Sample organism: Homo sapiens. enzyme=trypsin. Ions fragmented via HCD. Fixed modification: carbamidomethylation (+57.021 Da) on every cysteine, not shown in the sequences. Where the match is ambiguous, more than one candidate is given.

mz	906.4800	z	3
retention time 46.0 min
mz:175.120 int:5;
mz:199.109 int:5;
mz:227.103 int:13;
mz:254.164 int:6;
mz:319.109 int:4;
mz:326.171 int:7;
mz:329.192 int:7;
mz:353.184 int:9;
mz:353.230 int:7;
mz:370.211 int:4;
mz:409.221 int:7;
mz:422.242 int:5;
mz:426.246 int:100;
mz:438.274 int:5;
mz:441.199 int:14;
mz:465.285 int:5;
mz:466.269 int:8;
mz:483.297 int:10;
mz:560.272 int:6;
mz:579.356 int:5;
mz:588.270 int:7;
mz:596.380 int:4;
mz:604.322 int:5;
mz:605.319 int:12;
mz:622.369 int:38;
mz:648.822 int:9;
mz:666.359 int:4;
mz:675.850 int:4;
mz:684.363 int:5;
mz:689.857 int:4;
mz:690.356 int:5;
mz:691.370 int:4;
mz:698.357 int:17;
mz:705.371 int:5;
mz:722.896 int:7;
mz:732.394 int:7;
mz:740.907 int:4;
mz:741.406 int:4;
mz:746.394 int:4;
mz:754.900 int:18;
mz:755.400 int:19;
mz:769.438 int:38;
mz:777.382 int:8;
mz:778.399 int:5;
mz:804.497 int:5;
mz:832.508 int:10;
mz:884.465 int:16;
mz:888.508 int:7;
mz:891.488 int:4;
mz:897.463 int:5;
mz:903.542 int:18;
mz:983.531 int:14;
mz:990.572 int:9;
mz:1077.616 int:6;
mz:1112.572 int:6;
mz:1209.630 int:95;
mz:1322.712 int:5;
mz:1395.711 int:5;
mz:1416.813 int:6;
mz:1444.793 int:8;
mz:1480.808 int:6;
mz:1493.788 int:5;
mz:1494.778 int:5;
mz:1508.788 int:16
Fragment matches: 175.12 (y1 +R) | 329.19 (y3 +PG) | 426.25 (y4 +P) | 622.37 (y6 +PV) | 769.44 (y7 +F) | 884.47 (y8 +D) | 983.53 (y9 +V) | 1112.57 (y10 +E) | 1209.63 (y11 +P) | 605.32 (y11²⁺) | 1322.71 (y12 +L) | 1493.79 (y14 +GN) | 353.23 (b3 +VPR) | 832.51 (b8) | 903.54 (b9 +A) | 990.57 (b10 +S) | 1077.62 (b11 +S) | 1395.71 (b14 +M[Oxidation]GN) | 698.36 (b14²⁺) | 1508.79 (b15 +L) | 754.90 (b15²⁺) | 409.22 (y4-NH3) | 1444.79 (b15-CH4SO) | 746.39 (b15-NH3²⁺) | 199.11 (internal-PE-CO) | 227.10 (internal-PE) | 254.16 (internal-PR) | 319.11 (internal-M[Oxidation]GN) | 326.17 (internal-PEV) | 441.20 (internal-PEVD) | 588.27 (internal-PEVDF) | 755.40 (b15²⁺ isotope) | 1494.78 (y14 isotope)
Candidates:
1. VPRPPATLASSM[Oxidation]GNLPEVDFPVPPGR (99%)
Monoisotopic mass: 2716.4007 Da
Error: +6.4 ppm
Organism: Homo sapiens
Neutral mass: 2716.418 Da
Order not shown by the fragments: V1-R3, P4-L8, G13-N14, P21-V22, P24-G25